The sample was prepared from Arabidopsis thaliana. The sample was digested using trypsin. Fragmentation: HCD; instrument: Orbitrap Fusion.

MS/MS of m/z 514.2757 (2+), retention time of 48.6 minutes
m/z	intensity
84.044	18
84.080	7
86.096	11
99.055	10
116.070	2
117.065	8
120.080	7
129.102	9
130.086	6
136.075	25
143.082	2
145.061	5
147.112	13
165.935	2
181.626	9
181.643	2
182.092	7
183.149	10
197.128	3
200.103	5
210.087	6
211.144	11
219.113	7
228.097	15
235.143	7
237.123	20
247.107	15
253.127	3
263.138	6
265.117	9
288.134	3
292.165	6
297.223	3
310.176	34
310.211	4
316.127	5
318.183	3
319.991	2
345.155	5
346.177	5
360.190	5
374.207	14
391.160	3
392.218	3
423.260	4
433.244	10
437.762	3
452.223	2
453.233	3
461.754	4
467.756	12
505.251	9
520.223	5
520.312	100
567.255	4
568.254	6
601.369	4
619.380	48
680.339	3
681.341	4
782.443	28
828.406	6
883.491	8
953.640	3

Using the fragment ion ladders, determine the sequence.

Neutral precursor mass: 1026.537 Da, from m/z 514.2757 at charge 2+.

The y ions, taken from the C-terminus, build up from water plus a proton (19.018):
y1 147.112: +128.094 = K
y2 310.176: +163.064 = Y
y3 423.260: +113.084 = L/I
y4 520.312: +97.052 = P
y5 619.380: +99.068 = V
y6 782.443: +163.063 = Y
y7 883.491: +101.048 = T
From the final y ion to the full peptide (MH+): 144.05 = a gap that may be G + S (this step gives no order)

Reading, N- to C-terminus: [144.05 Da]TYVPLYK (unresolved stretches are given as masses). L is written for L/I.

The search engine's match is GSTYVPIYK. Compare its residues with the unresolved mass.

The gap of 144.05 is GS, calculated 144.053.
The peptide's calculated mass is 1026.539 Da.

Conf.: very strong
Peaks accounted for:
y1	147.112
y2	310.176
y3	423.260
y4	520.312
y5	619.380
y6	782.443
y7	883.491
b2	145.061
y1-H2O	129.102
y1-NH3	130.086
y2-H2O	292.165
y7-H2O^2+	433.244
b3-H2O	228.097
b4-H2O	391.160
a2	117.065
internal-PI-CO	183.149
internal-VP	197.128
internal-PI	211.144
internal-YV-CO	235.143
internal-TY-CO	237.123
internal-TY-H2O	247.107
internal-YV	263.138
internal-TY	265.117
internal-VPI	310.211
internal-YVP	360.190
internal-PIY	374.207
Imm-K-NH3	84.080
Imm-L/I	86.096
Imm-Y	136.075